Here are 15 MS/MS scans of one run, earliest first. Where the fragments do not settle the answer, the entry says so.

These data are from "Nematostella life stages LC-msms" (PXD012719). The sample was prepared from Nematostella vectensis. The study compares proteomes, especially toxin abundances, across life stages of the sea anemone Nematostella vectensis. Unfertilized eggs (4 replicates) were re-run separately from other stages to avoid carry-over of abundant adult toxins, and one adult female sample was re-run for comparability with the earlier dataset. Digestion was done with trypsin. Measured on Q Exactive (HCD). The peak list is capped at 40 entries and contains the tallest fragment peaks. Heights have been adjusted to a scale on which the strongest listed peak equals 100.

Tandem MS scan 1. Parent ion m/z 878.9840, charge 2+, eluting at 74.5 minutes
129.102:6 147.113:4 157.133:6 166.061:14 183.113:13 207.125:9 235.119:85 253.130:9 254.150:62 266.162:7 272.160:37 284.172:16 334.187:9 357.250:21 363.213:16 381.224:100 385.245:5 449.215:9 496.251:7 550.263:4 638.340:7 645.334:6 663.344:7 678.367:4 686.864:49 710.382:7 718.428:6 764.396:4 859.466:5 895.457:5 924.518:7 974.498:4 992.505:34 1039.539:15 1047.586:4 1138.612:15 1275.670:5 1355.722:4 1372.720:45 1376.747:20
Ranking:
1) LSAIPHVDTITIDPHK - 0.99
Peaks accounted for:
129.102 6 y1-H2O
147.113 4 y1
157.133 6 unassigned
166.061 14 unassigned
183.113 13 b2-H2O
207.125 9 internal PH-CO
235.119 85 internal PH
253.130 9 unassigned
254.150 62 b3-H2O
266.162 7 y2-H2O
272.160 37 b3
284.172 16 y2
334.187 9 internal PHV
357.250 21 a4
363.213 16 y3-H2O
381.224 100 y3
385.245 5 b4
449.215 9 internal PHVD
496.251 7 y4
550.263 4 internal PHVDT
638.340 7 y11²⁺
645.334 6 unassigned
663.344 7 internal PHVDTI
678.367 4 unassigned
686.864 49 y12²⁺
710.382 7 y6
718.428 6 b7
764.396 4 unassigned
859.466 5 unassigned
895.457 5 unassigned
924.518 7 y8
974.498 4 unassigned
992.505 34 unassigned
1039.539 15 y9
1047.586 4 b10
1138.612 15 y10
1275.670 5 y11
1355.722 4 unassigned
1372.720 45 y12
1376.747 20 b13

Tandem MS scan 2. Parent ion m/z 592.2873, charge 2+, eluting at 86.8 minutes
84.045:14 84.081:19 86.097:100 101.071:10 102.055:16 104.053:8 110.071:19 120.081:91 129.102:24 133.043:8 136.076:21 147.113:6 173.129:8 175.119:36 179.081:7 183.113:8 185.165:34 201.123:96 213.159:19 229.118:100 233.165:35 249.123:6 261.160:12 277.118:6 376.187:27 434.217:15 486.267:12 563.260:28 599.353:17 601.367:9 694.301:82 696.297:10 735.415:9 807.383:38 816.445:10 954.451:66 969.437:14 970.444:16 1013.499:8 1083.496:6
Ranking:
1) VEFIMEQMR via the M+1 peak - 0.99
Peaks accounted for:
84.045 14 immonium E-H2O
84.081 19 unassigned
86.097 100 immonium L/I
101.071 10 immonium Q
102.055 16 immonium E
104.053 8 immonium M
110.071 19 unassigned
120.081 91 immonium F
129.102 24 unassigned
133.043 8 unassigned
136.076 21 unassigned
147.113 6 unassigned
173.129 8 unassigned
175.119 36 y1
179.081 7 unassigned
183.113 8 unassigned
185.165 34 unassigned
201.123 96 a2
213.159 19 unassigned
229.118 100 b2
233.165 35 internal FI-CO
249.123 6 internal EF-CO
261.160 12 internal FI
277.118 6 internal EF
376.187 27 b3
434.217 15 y3
486.267 12 unassigned
563.260 28 y4
599.353 17 unassigned
601.367 9 unassigned
694.301 82 y5
696.297 10 unassigned
735.415 9 unassigned
807.383 38 y6
816.445 10 unassigned
954.451 66 y7
969.437 14 unassigned
970.444 16 unassigned
1013.499 8 unassigned
1083.496 6 y8

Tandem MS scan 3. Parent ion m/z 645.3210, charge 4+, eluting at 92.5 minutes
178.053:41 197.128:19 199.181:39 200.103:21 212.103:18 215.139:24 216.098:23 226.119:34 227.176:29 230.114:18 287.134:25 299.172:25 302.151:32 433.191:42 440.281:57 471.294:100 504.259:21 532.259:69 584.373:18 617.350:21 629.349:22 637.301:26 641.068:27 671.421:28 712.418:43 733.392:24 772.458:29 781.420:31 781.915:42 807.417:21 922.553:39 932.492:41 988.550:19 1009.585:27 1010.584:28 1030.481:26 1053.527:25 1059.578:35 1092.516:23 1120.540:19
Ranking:
1) KDFKPPGLN[+0.9840]ESKDPSEGIMDLMK via the M+1 peak - 0.50
2) KDFKPPGLNESKDPSEGIMDLMK via the M+2 peak - 0.10
3) something else - 0.40
A deamidated peptide is hard to tell from a heavier isotope of the unmodified one.
Peaks accounted for under the best match:
178.053 41 unassigned
197.128 19 unassigned
199.181 39 unassigned
200.103 21 unassigned
212.103 18 unassigned
215.139 24 unassigned
216.098 23 unassigned
226.119 34 b2-H2O
227.176 29 unassigned
230.114 18 unassigned
287.134 25 unassigned
299.172 25 unassigned
302.151 32 unassigned
433.191 42 unassigned
440.281 57 unassigned
471.294 100 unassigned
504.259 21 unassigned
532.259 69 unassigned
584.373 18 unassigned
617.350 21 unassigned
629.349 22 unassigned
637.301 26 y5
641.068 27 unassigned
671.421 28 unassigned
712.418 43 unassigned
733.392 24 unassigned
772.458 29 unassigned
781.420 31 unassigned
781.915 42 unassigned
807.417 21 y7
922.553 39 unassigned
932.492 41 unassigned
988.550 19 unassigned
1009.585 27 unassigned
1010.584 28 unassigned
1030.481 26 unassigned
1053.527 25 unassigned
1059.578 35 unassigned
1092.516 23 unassigned
1120.540 19 y10

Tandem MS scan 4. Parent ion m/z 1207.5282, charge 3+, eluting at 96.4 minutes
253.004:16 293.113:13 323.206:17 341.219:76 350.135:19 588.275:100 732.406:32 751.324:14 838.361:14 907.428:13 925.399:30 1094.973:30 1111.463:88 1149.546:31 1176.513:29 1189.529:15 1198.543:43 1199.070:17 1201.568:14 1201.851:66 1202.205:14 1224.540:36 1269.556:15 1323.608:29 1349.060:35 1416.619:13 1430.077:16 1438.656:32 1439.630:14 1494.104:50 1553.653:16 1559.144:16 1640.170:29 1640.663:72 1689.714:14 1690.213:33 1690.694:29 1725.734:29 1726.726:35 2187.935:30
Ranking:
1) QLVYEGAYC[+57.0215]ANYPLHDGDDDVIGESSYPSNDR via the M+1 peak - 0.98
Peaks accounted for:
253.004 16 unassigned
293.113 13 internal YE
323.206 17 b3-H2O
341.219 76 b3
350.135 19 internal YEG
588.275 100 y5
732.406 32 unassigned
751.324 14 y6
838.361 14 y7
907.428 13 b8-NH3
925.399 30 y8
1094.973 30 unassigned
1111.463 88 y10
1149.546 31 unassigned
1176.513 29 unassigned
1189.529 15 unassigned
1198.543 43 unassigned
1199.070 17 unassigned
1201.568 14 unassigned
1201.851 66 unassigned
1202.205 14 unassigned
1224.540 36 y11
1269.556 15 b11
1323.608 29 y12
1349.060 35 unassigned
1416.619 13 unassigned
1430.077 16 y25²⁺
1438.656 32 y13
1439.630 14 unassigned
1494.104 50 y27²⁺
1553.653 16 y14
1559.144 16 unassigned
1640.170 29 y29²⁺
1640.663 72 y29²⁺ isotope
1689.714 14 y30²⁺
1690.213 33 y30²⁺ isotope
1690.694 29 unassigned
1725.734 29 y16
1726.726 35 y16 isotope
2187.935 30 y20

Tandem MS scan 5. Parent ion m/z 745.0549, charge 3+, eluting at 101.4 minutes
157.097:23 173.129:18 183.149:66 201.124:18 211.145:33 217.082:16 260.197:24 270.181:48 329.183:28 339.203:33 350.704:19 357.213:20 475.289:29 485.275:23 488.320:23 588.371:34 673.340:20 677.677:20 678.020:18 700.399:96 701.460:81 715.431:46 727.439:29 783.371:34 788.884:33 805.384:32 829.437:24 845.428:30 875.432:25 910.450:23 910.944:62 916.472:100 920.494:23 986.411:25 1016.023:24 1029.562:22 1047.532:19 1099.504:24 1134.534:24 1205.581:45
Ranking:
1) VTSHDSSTNGLIN[+0.9840]FIKGEAKL via the M+1 peak - 0.45
2) VTSHDSSTNGLINFIKGEAKL via the M+2 peak - 0.05
3) something else - 0.50
A deamidated peptide is hard to tell from a heavier isotope of the unmodified one.
Peaks accounted for under the best match:
157.097 23 unassigned
173.129 18 a2
183.149 66 unassigned
201.124 18 b2
211.145 33 unassigned
217.082 16 unassigned
260.197 24 y2
270.181 48 unassigned
329.183 28 unassigned
339.203 33 unassigned
350.704 19 unassigned
357.213 20 unassigned
475.289 29 unassigned
485.275 23 unassigned
488.320 23 unassigned
588.371 34 unassigned
673.340 20 unassigned
677.677 20 unassigned
678.020 18 y19³⁺
700.399 96 y13-H2O²⁺
701.460 81 unassigned
715.431 46 unassigned
727.439 29 unassigned
783.371 34 unassigned
788.884 33 unassigned
805.384 32 unassigned
829.437 24 unassigned
845.428 30 unassigned
875.432 25 unassigned
910.450 23 unassigned
910.944 62 unassigned
916.472 100 unassigned
920.494 23 unassigned
986.411 25 b10
1016.023 24 unassigned
1029.562 22 unassigned
1047.532 19 unassigned
1099.504 24 b11
1134.534 24 unassigned
1205.581 45 unassigned

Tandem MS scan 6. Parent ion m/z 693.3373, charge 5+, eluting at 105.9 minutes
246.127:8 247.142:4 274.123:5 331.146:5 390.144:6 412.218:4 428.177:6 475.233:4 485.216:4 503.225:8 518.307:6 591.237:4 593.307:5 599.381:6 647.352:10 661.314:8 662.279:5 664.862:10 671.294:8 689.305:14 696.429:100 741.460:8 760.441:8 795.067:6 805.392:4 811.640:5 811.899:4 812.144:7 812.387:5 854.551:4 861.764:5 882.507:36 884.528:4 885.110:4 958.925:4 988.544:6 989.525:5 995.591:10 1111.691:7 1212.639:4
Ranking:
1) AFPSDQYAAQSQVHFHGFDPDKDIIEVFPR via the M+1 peak - 0.60
2) something else - 0.40
Peaks accounted for:
246.127 8 unassigned
247.142 4 unassigned
274.123 5 unassigned
331.146 5 unassigned
390.144 6 unassigned
412.218 4 unassigned
428.177 6 unassigned
475.233 4 unassigned
485.216 4 unassigned
503.225 8 unassigned
518.307 6 y4
591.237 4 unassigned
593.307 5 unassigned
599.381 6 unassigned
647.352 10 y5
661.314 8 unassigned
662.279 5 unassigned
664.862 10 y11²⁺
671.294 8 unassigned
689.305 14 unassigned
696.429 100 unassigned
741.460 8 unassigned
760.441 8 y6
795.067 6 y20³⁺
805.392 4 unassigned
811.640 5 unassigned
811.899 4 unassigned
812.144 7 unassigned
812.387 5 unassigned
854.551 4 unassigned
861.764 5 unassigned
882.507 36 unassigned
884.528 4 unassigned
885.110 4 y23³⁺
958.925 4 unassigned
988.544 6 y8
989.525 5 unassigned
995.591 10 unassigned
1111.691 7 unassigned
1212.639 4 unassigned

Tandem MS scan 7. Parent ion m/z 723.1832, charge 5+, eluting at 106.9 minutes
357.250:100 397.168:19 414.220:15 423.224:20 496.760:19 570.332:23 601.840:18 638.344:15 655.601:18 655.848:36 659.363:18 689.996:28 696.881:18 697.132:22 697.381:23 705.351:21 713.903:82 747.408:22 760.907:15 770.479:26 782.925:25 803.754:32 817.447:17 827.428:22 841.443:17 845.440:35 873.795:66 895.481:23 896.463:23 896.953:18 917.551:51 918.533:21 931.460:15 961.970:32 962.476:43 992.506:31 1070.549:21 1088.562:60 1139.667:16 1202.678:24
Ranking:
1) AHLHLSWFPLSDQASDLKAPQEPHASVAALFVK via the M+1 peak - 0.90
Peaks accounted for:
357.250 100 unassigned
397.168 19 unassigned
414.220 15 b7-H2O²⁺
423.224 20 b7²⁺
496.760 19 b8²⁺
570.332 23 y11²⁺
601.840 18 unassigned
638.344 15 unassigned
655.601 18 unassigned
655.848 36 unassigned
659.363 18 b6
689.996 28 unassigned
696.881 18 unassigned
697.132 22 unassigned
697.381 23 unassigned
705.351 21 unassigned
713.903 82 unassigned
747.408 22 y14²⁺
760.907 15 unassigned
770.479 26 unassigned
782.925 25 y15²⁺
803.754 32 y23³⁺
817.447 17 a7
827.428 22 b7-H2O
841.443 17 y24³⁺
845.440 35 b7
873.795 66 y25³⁺
895.481 23 unassigned
896.463 23 unassigned
896.953 18 unassigned
917.551 51 unassigned
918.533 21 unassigned
931.460 15 unassigned
961.970 32 unassigned
962.476 43 unassigned
992.506 31 b8
1070.549 21 unassigned
1088.562 60 unassigned
1139.667 16 y11
1202.678 24 unassigned

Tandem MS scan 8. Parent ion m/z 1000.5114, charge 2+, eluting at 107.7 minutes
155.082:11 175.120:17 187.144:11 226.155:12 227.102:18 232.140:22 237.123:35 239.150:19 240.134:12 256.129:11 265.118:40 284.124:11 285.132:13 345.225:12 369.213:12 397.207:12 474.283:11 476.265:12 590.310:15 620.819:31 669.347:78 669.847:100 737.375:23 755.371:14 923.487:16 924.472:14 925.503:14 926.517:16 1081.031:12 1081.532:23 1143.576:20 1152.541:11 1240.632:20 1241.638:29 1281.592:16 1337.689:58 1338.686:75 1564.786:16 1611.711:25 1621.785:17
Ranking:
1) TYIGPEPPPTLNEDWIR via the M+2 peak - 0.90
Peaks accounted for:
155.082 11 unassigned
175.120 17 y1
187.144 11 unassigned
226.155 12 unassigned
227.102 18 unassigned
232.140 22 unassigned
237.123 35 a2
239.150 19 unassigned
240.134 12 unassigned
256.129 11 unassigned
265.118 40 b2
284.124 11 internal GPE
285.132 13 unassigned
345.225 12 unassigned
369.213 12 unassigned
397.207 12 internal IGPE
474.283 11 y3
476.265 12 unassigned
590.310 15 unassigned
620.819 31 y10²⁺
669.347 78 y11²⁺
669.847 100 y11²⁺ isotope
737.375 23 unassigned
755.371 14 unassigned
923.487 16 unassigned
924.472 14 unassigned
925.503 14 unassigned
926.517 16 unassigned
1081.031 12 unassigned
1081.532 23 unassigned
1143.576 20 y9
1152.541 11 unassigned
1240.632 20 y10
1241.638 29 y10 isotope
1281.592 16 unassigned
1337.689 58 y11
1338.686 75 y11 isotope
1564.786 16 unassigned
1611.711 25 unassigned
1621.785 17 unassigned

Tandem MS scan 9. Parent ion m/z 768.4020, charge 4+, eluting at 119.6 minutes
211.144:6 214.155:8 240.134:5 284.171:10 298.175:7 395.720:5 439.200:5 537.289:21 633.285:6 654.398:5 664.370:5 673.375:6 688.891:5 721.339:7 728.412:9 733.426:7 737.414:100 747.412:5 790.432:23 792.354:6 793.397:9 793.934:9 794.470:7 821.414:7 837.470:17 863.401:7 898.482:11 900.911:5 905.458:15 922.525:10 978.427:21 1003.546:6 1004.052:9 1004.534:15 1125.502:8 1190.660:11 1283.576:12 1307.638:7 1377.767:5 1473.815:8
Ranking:
1) KMFDQAAADFTGISLPPEHLFVSAVLHK via the M+1 peak - 0.90
Peaks accounted for:
211.144 6 internal LP
214.155 8 unassigned
240.134 5 unassigned
284.171 10 y2
298.175 7 internal SLP
395.720 5 unassigned
439.200 5 unassigned
537.289 21 unassigned
633.285 6 b12-H2O²⁺
654.398 5 y6
664.370 5 unassigned
673.375 6 unassigned
688.891 5 y12²⁺
721.339 7 b6
728.412 9 y13-H2O²⁺
733.426 7 unassigned
737.414 100 y13²⁺
747.412 5 unassigned
790.432 23 unassigned
792.354 6 unassigned
793.397 9 unassigned
793.934 9 unassigned
794.470 7 unassigned
821.414 7 unassigned
837.470 17 y15²⁺
863.401 7 b8
898.482 11 unassigned
900.911 5 unassigned
905.458 15 unassigned
922.525 10 y17²⁺
978.427 21 b9
1003.546 6 unassigned
1004.052 9 unassigned
1004.534 15 unassigned
1125.502 8 b10
1190.660 11 unassigned
1283.576 12 b12
1307.638 7 unassigned
1377.767 5 unassigned
1473.815 8 y13

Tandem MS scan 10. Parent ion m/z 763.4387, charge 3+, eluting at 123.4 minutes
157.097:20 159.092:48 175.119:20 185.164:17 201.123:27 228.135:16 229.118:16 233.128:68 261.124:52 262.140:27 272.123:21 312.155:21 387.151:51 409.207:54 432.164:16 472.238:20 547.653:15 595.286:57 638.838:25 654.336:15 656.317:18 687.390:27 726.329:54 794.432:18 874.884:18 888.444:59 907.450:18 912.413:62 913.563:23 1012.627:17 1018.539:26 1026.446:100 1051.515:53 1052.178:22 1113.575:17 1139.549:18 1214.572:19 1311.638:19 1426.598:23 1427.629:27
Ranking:
1) LMRDIEFLKEVLLYHVIR via the M+1 peak - 0.80
2) something else - 0.20
Peaks accounted for:
157.097 20 unassigned
159.092 48 unassigned
175.119 20 y1
185.164 17 unassigned
201.123 27 b3²⁺
228.135 16 unassigned
229.118 16 unassigned
233.128 68 unassigned
261.124 52 unassigned
262.140 27 unassigned
272.123 21 unassigned
312.155 21 unassigned
387.151 51 unassigned
409.207 54 unassigned
432.164 16 unassigned
472.238 20 unassigned
547.653 15 unassigned
595.286 57 unassigned
638.838 25 unassigned
654.336 15 unassigned
656.317 18 unassigned
687.390 27 y5
726.329 54 unassigned
794.432 18 unassigned
874.884 18 unassigned
888.444 59 unassigned
907.450 18 unassigned
912.413 62 unassigned
913.563 23 y7
1012.627 17 y8
1018.539 26 b8
1026.446 100 unassigned
1051.515 53 unassigned
1052.178 22 unassigned
1113.575 17 unassigned
1139.549 18 unassigned
1214.572 19 unassigned
1311.638 19 unassigned
1426.598 23 unassigned
1427.629 27 unassigned

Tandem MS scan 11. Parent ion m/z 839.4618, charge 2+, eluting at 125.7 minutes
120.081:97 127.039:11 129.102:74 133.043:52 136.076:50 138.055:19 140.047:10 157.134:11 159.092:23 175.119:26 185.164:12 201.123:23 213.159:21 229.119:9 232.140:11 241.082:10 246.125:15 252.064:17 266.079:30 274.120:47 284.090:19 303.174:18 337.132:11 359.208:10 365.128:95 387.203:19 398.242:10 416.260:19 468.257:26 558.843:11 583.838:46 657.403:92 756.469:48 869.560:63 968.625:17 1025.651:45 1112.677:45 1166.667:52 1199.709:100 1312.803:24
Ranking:
1) FGC[+57.0215]ISSGVLVGALLAGR via the M+1 peak - 0.99
Peaks accounted for:
120.081 97 immonium F
127.039 11 unassigned
129.102 74 unassigned
133.043 52 immonium C(cam)
136.076 50 unassigned
138.055 19 unassigned
140.047 10 unassigned
157.134 11 unassigned
159.092 23 unassigned
175.119 26 y1
185.164 12 internal VL-CO
201.123 23 internal IS
213.159 21 internal VL
229.119 9 unassigned
232.140 11 y2
241.082 10 unassigned
246.125 15 internal C[+57.0215]I-CO
252.064 17 unassigned
266.079 30 unassigned
274.120 47 internal C[+57.0215]I
284.090 19 unassigned
303.174 18 y3
337.132 11 a3
359.208 10 unassigned
365.128 95 b3
387.203 19 unassigned
398.242 10 unassigned
416.260 19 y4
468.257 26 unassigned
558.843 11 unassigned
583.838 46 unassigned
657.403 92 y7
756.469 48 y8
869.560 63 y9
968.625 17 y10
1025.651 45 y11
1112.677 45 y12
1166.667 52 unassigned
1199.709 100 y13
1312.803 24 y14

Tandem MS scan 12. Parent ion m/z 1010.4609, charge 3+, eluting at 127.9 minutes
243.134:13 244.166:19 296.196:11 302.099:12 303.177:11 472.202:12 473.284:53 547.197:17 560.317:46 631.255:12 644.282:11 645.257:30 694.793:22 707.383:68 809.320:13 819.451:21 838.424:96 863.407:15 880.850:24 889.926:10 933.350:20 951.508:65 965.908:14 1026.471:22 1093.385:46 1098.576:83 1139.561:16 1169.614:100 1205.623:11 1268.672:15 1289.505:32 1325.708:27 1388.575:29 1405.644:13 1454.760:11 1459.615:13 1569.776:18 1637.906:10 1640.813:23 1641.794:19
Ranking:
1) C[+57.0215]RTPEC[+57.0215]EC[+57.0215]PVVADEGVAFLMFSGLQR via the M+1 peak - 0.99
Peaks accounted for:
243.134 13 unassigned
244.166 19 unassigned
296.196 11 internal PVV
302.099 12 internal DEG
303.177 11 y2
472.202 12 unassigned
473.284 53 y4
547.197 17 b8²⁺
560.317 46 y5
631.255 12 unassigned
644.282 11 b5
645.257 30 b10²⁺
694.793 22 b11²⁺
707.383 68 y6
809.320 13 unassigned
819.451 21 unassigned
838.424 96 y7
863.407 15 unassigned
880.850 24 b15²⁺
889.926 10 unassigned
933.350 20 b7
951.508 65 y8
965.908 14 b17²⁺
1026.471 22 unassigned
1093.385 46 b8
1098.576 83 y9
1139.561 16 unassigned
1169.614 100 y10
1205.623 11 unassigned
1268.672 15 y11
1289.505 32 b10
1325.708 27 y12
1388.575 29 b11
1405.644 13 unassigned
1454.760 11 unassigned
1459.615 13 b12
1569.776 18 y14
1637.906 10 unassigned
1640.813 23 y15
1641.794 19 unassigned

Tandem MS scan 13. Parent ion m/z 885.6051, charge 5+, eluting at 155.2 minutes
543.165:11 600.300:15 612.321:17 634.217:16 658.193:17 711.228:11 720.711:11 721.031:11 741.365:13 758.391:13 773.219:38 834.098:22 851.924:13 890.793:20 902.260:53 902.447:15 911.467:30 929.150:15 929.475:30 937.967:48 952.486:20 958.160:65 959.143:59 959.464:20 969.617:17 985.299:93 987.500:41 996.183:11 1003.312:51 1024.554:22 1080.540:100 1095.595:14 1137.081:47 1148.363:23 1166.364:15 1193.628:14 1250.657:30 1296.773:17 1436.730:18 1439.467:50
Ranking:
1) C[+39.9949]HFDDDETYTDGISDGINLLWVATHEFGHALGLEHSNVR - 0.70
2) something else - 0.30
Peaks accounted for:
543.165 11 b4
600.300 15 unassigned
612.321 17 y5
634.217 16 b10²⁺
658.193 17 b5
711.228 11 b12-H2O²⁺
720.711 11 unassigned
721.031 11 unassigned
741.365 13 y6
758.391 13 y20³⁺
773.219 38 b6
834.098 22 y22³⁺
851.924 13 y15²⁺
890.793 20 y24³⁺
902.260 53 b7
902.447 15 y16²⁺
911.467 30 y8
929.150 15 y25³⁺
929.475 30 unassigned
937.967 48 y17²⁺
952.486 20 unassigned
958.160 65 y26³⁺
959.143 59 unassigned
959.464 20 unassigned
969.617 17 unassigned
985.299 93 b8-H2O
987.500 41 y18²⁺
996.183 11 unassigned
1003.312 51 b8
1024.554 22 y9
1080.540 100 y19²⁺
1095.595 14 y10
1137.081 47 y20²⁺
1148.363 23 b9-H2O
1166.364 15 b9
1193.628 14 y21²⁺
1250.657 30 y22²⁺
1296.773 17 unassigned
1436.730 18 y13
1439.467 50 b12

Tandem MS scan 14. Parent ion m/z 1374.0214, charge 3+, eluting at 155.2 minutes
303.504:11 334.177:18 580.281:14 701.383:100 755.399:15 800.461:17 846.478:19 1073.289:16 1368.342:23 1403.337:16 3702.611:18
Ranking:
1) GYLVGDKITYADIDFFC[+57.0215]FFNGFINSGKLDVPEQLSK via the M+2 peak - 0.45
2) GYLVGDKITYADIDFFC[+57.0215]FFN[+0.9840]GFINSGKLDVPEQLSK via the M+1 peak - 0.10
3) something else - 0.45
A deamidated peptide is hard to tell from a heavier isotope of the unmodified one.
Peaks accounted for under the best match:
303.504 11 unassigned
334.177 18 b3
580.281 14 unassigned
701.383 100 y6
755.399 15 unassigned
800.461 17 y7
846.478 19 b8
1073.289 16 unassigned
1368.342 23 unassigned
1403.337 16 unassigned
3702.611 18 unassigned

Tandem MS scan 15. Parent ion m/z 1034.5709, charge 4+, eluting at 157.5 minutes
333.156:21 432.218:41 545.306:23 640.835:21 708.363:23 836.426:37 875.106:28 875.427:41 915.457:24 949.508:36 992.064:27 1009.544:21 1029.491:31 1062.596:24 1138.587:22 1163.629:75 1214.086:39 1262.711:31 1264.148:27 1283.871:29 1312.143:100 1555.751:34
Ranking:
1) VAPAKPIHTMGTPFPPLLLSSADDSITLVTLLQYLQER via the M+2 peak - 0.60
2) something else - 0.40
Peaks accounted for:
333.156 21 unassigned
432.218 41 y3
545.306 23 y4
640.835 21 unassigned
708.363 23 y5
836.426 37 y6
875.106 28 unassigned
875.427 41 unassigned
915.457 24 unassigned
949.508 36 y7
992.064 27 unassigned
1009.544 21 unassigned
1029.491 31 unassigned
1062.596 24 y8
1138.587 22 unassigned
1163.629 75 y9
1214.086 39 unassigned
1262.711 31 y10
1264.148 27 b25-NH3²⁺
1283.871 29 unassigned
1312.143 100 unassigned
1555.751 34 unassigned